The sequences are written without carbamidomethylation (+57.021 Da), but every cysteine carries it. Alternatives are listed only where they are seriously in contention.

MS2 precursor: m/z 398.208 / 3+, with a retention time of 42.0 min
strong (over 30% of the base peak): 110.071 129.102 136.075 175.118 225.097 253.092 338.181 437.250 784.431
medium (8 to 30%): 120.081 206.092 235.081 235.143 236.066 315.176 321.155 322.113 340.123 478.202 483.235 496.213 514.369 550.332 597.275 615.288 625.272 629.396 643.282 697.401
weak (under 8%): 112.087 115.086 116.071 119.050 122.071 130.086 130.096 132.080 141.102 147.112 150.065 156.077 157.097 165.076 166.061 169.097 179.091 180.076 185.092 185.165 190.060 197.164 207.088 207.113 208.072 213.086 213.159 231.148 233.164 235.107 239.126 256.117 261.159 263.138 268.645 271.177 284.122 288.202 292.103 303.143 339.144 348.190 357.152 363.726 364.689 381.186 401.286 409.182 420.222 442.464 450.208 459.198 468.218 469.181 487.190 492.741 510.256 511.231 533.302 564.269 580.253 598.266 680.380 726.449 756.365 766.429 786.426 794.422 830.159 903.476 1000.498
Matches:
  GVDHSFIVYR (0.99)
Modifications: none | Molecular formula: C55H81N15O15 | Bonds covered: 7 of 9 | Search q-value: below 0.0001 | From protein: 4Fe-4S ferredoxin-type domain-containing protein (HMPREF9195_02062, A0AA87TFS3) | Observed mass: 1191.602 Da | Order taken from the database: G1-V2, D3-H4
Peak assignments:
- 110.071: immonium H
- 112.087: immonium R-NH3
- 120.081: immonium F
- 129.102: a2
- 136.075: immonium Y
- 157.097: b2
- 175.118: y1
- 185.165: internal IV-CO
- 207.088: internal HS-H2O
- 207.113: internal SF-CO
- 213.159: internal IV
- 225.097: internal HS
- 233.164: internal FI-CO
- 235.107: internal SF
- 235.143: internal VY-CO
- 253.092: internal DH
- 261.159: internal FI
- 263.138: internal VY
- 321.155: y2-NH3
- 322.113: internal DHS-H2O
- 338.181: y2
- 340.123: internal DHS
- 348.190: internal SFI
- 381.186: a4
- 409.182: b4
- 420.222: y3-NH3
- 437.250: y3
- 468.218: a5
- 478.202: b5-H2O
- 487.190: internal DHSF
- 496.213: b5
- 533.302: y4-NH3
- 550.332: y4
- 615.288: a6
- 625.272: b6-H2O
- 643.282: b6
- 680.380: y5-NH3
- 697.401: y5
- 756.365: b7
- 766.429: y6-H2O
- 784.431: y6
- 903.476: y7-H2O

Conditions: Proteins were cut into peptides with trypsin. Tandem mass spectra were obtained on Q Exactive.